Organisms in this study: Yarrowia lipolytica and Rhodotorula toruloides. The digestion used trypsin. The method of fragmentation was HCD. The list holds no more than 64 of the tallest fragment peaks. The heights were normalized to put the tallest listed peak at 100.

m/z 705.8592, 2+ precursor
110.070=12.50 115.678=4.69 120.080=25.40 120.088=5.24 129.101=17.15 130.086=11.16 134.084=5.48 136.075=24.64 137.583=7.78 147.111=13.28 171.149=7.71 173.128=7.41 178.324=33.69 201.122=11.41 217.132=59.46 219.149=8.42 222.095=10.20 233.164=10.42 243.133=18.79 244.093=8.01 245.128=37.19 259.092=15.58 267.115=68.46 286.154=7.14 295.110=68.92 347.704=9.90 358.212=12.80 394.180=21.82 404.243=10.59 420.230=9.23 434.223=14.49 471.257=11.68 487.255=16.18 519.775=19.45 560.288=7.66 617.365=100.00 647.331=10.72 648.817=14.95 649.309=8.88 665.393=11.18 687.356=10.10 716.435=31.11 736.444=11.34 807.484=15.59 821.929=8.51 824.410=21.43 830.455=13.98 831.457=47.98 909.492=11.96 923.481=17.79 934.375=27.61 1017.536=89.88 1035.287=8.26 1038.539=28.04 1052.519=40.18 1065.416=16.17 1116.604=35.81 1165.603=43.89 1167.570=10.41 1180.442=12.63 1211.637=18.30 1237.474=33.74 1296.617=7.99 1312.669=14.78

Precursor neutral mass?
Result 1409.704 Da; calc: (m/z − 1.00728) × 2.

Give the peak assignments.
y1-H2O = 129.101, y1-NH3 = 130.086, imm Y = 136.075, y1 = 147.111, a2 = 267.115, b2 = 295.110, b3 = 394.180, internal PPYI = 471.257, y5 = 617.365, y6 = 716.435, y7 = 831.457, y8 = 1017.536, y9 = 1116.604

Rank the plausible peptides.
1. MYVWDVPPYIK: 99%

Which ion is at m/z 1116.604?
The ion at m/z 1116.604 is y9, corresponding to the last 9 residues (VWDVPPYIK), charge 1+.

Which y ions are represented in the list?
y1, y5, y6, y7, y8 and y9.

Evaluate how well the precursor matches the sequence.
The calculated value is m/z 705.8599, and the resulting error is -1.1 ppm.